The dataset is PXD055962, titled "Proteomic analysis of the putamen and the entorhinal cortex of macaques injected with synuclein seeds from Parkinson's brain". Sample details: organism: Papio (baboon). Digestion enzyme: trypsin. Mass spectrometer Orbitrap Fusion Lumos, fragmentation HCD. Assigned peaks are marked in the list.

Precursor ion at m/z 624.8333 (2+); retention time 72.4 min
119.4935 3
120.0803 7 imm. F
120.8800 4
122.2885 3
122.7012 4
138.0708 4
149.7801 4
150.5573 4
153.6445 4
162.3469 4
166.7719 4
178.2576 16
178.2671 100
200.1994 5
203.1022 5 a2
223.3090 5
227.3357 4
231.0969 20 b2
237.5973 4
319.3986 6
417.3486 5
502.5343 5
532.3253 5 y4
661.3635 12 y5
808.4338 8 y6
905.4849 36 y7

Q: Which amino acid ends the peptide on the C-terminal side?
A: It is arginine (R).

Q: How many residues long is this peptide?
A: Residues: 10.

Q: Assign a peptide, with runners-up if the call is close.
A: TEIPFEFPLR
Est. probability: 99%